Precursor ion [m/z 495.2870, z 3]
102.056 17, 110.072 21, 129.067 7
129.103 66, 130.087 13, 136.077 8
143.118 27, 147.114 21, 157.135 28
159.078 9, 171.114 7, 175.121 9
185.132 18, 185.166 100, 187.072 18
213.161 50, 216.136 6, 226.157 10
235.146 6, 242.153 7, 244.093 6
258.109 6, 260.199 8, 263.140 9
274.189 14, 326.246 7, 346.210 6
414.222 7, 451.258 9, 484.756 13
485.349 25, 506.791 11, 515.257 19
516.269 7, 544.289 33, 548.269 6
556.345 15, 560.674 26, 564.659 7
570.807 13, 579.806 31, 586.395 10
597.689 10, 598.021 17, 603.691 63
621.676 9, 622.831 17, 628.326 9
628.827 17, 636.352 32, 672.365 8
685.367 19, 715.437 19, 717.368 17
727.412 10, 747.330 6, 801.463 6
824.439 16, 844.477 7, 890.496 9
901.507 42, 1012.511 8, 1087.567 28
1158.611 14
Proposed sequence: LVLAGEGEETPKLK, 99%
Modifications: none; Elemental formula: C66H114N16O22; Mass error: +6.6 ppm; Matched intensity: 54%; Cleavages seen: 10 of 13; Protein match: Glycosyl transferase group 1 (DEACI_0253, A0A8S0XUQ0); Location: 206-219; Precursor neutral mass: 1482.839 Da; Stretches of unproven order: L1-V2, G5-E6, P11-K12
Fragment annotation: 102.056 is immonium E, 129.067 is internal AG, 129.103 is y1-H2O, 130.087 is y1-NH3, 147.114 is y1, 159.078 is internal GE-CO, 185.166 is a2, 187.072 is internal GE, 213.161 is b2, 226.157 is internal PK, 242.153 is internal LAG, 244.093 is internal GEG, 258.109 is internal AGE, 260.199 is y2, 326.246 is b3, 451.258 is y8++, 485.349 is y4, 544.289 is y10++, 570.807 is y11-H2O++, 579.806 is y11++, 586.395 is y5, 636.352 is y12++, 715.437 is y6, 844.477 is y7, 901.507 is y8, 1087.567 is y10, 1158.611 is y11

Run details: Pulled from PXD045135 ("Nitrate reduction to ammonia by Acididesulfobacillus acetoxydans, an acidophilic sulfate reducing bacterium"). The sample was obtained from Acididesulfobacillus acetoxydans. Sample conditions: strain: DSM 29876; material: cells; medium: anoxic basal medium with glycerol and yeast extract; time: mid-exponential phase; treatment: nitrate as electron acceptor (20 mM nitrate). Proteolytic enzyme: trypsin. Setup: Orbitrap Exploris 480, HCD.